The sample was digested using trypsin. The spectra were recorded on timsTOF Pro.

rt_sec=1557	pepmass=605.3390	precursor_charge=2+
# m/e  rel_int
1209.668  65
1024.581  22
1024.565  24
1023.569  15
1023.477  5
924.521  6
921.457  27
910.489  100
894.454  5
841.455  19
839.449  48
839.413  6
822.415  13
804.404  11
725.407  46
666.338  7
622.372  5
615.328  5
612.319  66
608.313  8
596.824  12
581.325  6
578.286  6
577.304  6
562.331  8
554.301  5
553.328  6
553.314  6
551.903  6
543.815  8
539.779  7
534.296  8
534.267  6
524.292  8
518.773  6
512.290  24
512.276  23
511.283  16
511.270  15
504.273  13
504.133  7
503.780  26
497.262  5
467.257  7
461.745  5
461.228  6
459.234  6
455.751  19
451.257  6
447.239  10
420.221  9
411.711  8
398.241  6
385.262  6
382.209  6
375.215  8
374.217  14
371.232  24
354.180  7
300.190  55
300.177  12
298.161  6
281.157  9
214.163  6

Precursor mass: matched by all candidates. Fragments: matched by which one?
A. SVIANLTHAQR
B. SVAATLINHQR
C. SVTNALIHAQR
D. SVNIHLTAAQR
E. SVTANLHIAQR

A

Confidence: 99%
Identified fragments: b_3 300.190; b_4 371.232; y_3 374.217; int. VIAN 398.241; y_7-NH3++ 411.711; y_7++ 420.221; y_8-NH3++ 447.239; y_8++ 455.751; b_5-H2O 467.257; y_9-NH3++ 503.780; y_4 511.270; y_9++ 512.290; y_10-NH3++ 553.314; b_6-NH3 581.325; precursor-NH3++ 596.824; y_5 612.319; y_6 725.407; y_7-NH3 822.415; y_7 839.449; y_8 910.489; y_9 1023.569; precursor 1209.668